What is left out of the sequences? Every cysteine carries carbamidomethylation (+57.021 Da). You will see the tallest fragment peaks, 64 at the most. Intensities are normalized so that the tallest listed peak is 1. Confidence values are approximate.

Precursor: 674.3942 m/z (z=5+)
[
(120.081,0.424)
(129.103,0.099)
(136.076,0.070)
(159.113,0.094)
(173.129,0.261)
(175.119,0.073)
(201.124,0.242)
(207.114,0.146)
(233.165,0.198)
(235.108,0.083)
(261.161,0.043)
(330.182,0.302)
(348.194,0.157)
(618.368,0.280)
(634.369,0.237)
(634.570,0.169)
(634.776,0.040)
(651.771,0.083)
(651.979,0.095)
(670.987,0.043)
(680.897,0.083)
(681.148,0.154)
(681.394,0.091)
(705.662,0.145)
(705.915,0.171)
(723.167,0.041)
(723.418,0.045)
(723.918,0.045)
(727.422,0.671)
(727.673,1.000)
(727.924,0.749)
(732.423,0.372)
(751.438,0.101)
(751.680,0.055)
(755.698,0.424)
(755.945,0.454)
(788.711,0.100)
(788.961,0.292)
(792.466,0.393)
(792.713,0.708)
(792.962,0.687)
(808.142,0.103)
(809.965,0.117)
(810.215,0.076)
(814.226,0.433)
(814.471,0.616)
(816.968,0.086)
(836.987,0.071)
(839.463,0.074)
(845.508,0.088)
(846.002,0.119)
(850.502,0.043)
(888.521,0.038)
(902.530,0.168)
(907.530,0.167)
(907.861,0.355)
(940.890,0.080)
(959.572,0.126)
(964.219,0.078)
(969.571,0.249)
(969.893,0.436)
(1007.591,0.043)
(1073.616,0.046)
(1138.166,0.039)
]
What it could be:
- LSFISVGNKFKTQLNLLLDKLRSTGASFIR isolated at M+1, very likely
Formula: C154H256N42O42; Backbone bonds with an ion: 13 of 29; Order not shown by the fragments: L1-S2, S5-V6, K9-K11, T12-L14, L18-D19, K20-I29
Peak labels:
120.08,imm(F)
173.13,a2+
175.12,y1+
201.12,b2+
330.18,b3-H2O+
348.19,b3+
618.37,y11++
723.42,y13-H2O++
723.92,y13-NH3++
732.42,y13++
788.96,y14++
836.99,y15-NH3++
845.51,y15++
846.00,y15++ 13C
850.50,y22+++
888.52,y23+++
902.53,y16++
907.53,y24+++
907.86,y24+++ 13C
969.57,y26+++
1073.62,y19++

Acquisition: Sample: Homo sapiens. Protease for the digest: trypsin. Dissociation method: HCD.